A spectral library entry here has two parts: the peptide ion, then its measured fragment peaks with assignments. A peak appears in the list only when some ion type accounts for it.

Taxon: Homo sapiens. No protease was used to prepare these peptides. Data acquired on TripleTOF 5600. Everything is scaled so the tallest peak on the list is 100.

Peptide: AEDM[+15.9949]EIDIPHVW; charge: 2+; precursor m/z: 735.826
86.098	60	L/I immonium
110.072	68	H immonium
173.092	100	a(2)
201.085	76	b(2)
205.099	40	y(1)
304.165	51	y(2)
316.113	97	b(3)
441.223	49	y(3)
463.144	46	b(4)
651.365	26	y(5)
766.387	51	y(6)
1470.663	22	precursor
Probability: 99%

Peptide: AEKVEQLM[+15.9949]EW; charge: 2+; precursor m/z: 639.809
84.082	18	K-NH3 immonium
159.092	39	W immonium
173.092	31	a(2)
201.084	23	b(2)
205.096	69	y(1)
316.131	100	y(2)-H2O
329.183	13	b(3)
334.144	22	y(2)
357.179	10	int VEQ
410.244	21	b(4)-H2O
417.175	11	y(3)-CH4SO
428.254	52	b(4)
463.165	14	y(3)-H2O
481.170	35	y(3)
485.269	10	int KVEQ
518.228	9	int EQLM[+15.9949]
557.288	16	b(5)
594.258	10	y(4)
667.340	10	b(6)-H2O
685.358	40	b(6)
798.446	29	b(7)
881.480	17	b(8)-CH4SO
945.471	10	b(8)
1074.520	14	b(9)
1278.599	14	precursor
Probability: 99%